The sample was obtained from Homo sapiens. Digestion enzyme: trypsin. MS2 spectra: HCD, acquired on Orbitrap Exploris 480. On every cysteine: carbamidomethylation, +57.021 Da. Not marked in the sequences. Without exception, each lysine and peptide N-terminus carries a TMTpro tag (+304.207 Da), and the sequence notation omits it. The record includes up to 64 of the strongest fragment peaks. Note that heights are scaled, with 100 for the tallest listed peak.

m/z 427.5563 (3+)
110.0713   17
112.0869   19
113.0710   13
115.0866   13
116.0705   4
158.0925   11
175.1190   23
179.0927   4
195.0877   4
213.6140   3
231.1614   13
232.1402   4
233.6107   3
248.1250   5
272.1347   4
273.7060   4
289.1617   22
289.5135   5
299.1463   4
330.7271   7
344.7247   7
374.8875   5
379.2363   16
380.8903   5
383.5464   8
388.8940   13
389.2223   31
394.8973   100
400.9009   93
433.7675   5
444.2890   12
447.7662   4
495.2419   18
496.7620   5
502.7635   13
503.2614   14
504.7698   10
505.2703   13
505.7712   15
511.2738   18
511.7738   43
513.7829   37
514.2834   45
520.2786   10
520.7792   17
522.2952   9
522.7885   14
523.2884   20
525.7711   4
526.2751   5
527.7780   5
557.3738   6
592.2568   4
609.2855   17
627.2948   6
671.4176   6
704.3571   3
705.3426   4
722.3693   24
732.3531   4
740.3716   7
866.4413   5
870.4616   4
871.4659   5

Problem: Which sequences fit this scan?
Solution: RLNS[+79.9663]HGGR
Conf.: confident

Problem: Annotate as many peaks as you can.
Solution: 110.0713 (Imm-H), 112.0869 (Imm-R-NH3), 158.0925 (y1-NH3), 175.1190 (y1), 213.6140 (y4++), 231.1614 (b1++), 232.1402 (y2), 248.1250 (y5-H3PO4++), 272.1347 (y3-NH3), 289.1617 (y3), 344.7247 (b3++), 379.2363 (b4-H3PO4++), 394.8973 (parent-H3PO4+++), 447.7662 (b5-H3PO4++), 495.2419 (y5-H3PO4), 557.3738 (b2-NH3), 609.2855 (y6-H3PO4), 671.4176 (b3-NH3), 722.3693 (y7-H3PO4)

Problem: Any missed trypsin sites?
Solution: No cut occurred after R1, so the count is 1.

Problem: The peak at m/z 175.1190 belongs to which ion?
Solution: The identity of the m/z 175.1190 peak is y1: the last residue (R), charge 1+.

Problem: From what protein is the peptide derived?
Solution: Tight junction protein 2 (TJP2, Q9UDY2), residues 160 to 167.